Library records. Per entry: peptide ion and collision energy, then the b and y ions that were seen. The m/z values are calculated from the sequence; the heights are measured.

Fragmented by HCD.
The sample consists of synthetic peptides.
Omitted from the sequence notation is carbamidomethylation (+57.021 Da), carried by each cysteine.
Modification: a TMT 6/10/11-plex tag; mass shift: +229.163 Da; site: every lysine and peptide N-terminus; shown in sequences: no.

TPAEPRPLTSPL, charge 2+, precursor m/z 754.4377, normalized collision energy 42
  (1279.721, 4) [b10]
  (1177.658, 45) [y11]
  (1080.605, 4) [y10]
  (1009.568, 2) [y9]
  (880.525, 100) [y8]
  (783.472, 2) [y7]
  (725.403, 3) [b5]
  (688.890, 1) [b11^2]
  (640.364, 2) [b10^2]
  (628.350, 63) [b4]
  (627.371, 15) [y6]
  (596.848, 1) [b9^2]
  (530.318, 6) [y5]
  (499.308, 22) [b3]
  (441.256, 7) [b6^2]
  (417.234, 2) [y4]
  (331.218, 95) [b1]
  (316.187, 11) [y3]
  (229.155, 73) [y2]

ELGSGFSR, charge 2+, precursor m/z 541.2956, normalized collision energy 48
  (723.378, 10) [y7]
  (673.372, 29) [b5]
  (616.350, 36) [b4]
  (610.294, 9) [y6]
  (553.273, 5) [y5]
  (529.318, 48) [b3]
  (472.297, 32) [b2]
  (466.241, 5) [y4]
  (409.219, 3) [y3]
  (359.213, 100) [b1]
  (262.151, 14) [y2]
  (175.119, 71) [y1]

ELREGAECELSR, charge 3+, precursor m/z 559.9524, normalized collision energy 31
  (1303.615, 3) [b9]
  (1050.452, 10) [y9]
  (921.409, 15) [y8]
  (864.388, 4) [y7]
  (793.351, 21) [y6]
  (752.369, 60) [b11^2]
  (708.853, 47) [b10^2]
  (664.308, 36) [y5]
  (660.322, 79) [y11^2]
  (652.311, 100) [b9^2]
  (587.790, 19) [b8^2]
  (507.775, 32) [b7^2]
  (504.278, 9) [y4]
  (472.297, 8) [b2]
  (443.253, 7) [b6^2]
  (407.735, 3) [b5^2]
  (379.224, 12) [b4^2]
  (375.235, 26) [y3]
  (359.213, 25) [b1]
  (332.658, 3) [y5^2]
  (314.703, 16) [b3^2]
  (262.151, 8) [y2]
  (175.119, 38) [y1]